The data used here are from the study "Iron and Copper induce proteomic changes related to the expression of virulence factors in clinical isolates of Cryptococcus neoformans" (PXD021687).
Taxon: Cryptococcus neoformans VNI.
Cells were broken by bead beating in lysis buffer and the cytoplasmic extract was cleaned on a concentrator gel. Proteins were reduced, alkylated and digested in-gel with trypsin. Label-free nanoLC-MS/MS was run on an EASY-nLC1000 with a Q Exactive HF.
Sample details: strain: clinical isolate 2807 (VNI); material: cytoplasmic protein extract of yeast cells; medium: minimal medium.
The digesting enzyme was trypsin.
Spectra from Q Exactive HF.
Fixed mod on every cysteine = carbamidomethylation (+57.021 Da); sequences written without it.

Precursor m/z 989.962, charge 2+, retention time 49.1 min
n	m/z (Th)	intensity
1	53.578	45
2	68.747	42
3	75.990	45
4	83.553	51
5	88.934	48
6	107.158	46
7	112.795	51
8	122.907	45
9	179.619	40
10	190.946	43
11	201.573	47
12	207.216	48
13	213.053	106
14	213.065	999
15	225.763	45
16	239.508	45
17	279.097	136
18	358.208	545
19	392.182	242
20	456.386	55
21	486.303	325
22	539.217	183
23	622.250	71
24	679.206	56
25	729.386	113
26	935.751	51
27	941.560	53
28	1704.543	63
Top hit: DYLM(+15.99)TQVGNPDGADKPNK
Match confidence: 0.90
PTMs: oxidation on M4
Formula: C83H131N23O31S
Monoisotopic mass: 1977.9102 Da
Neutral mass: 1977.909 Da
Order taken from the database: D1-Y2, T5-D11, G12-D14, P16-K18
Ion assignments: 358.208 (y3), 486.303 (y4), 729.386 (y7), 279.097 (b2), 392.182 (b3), 539.217 (b4), 622.250 (b5-H2O)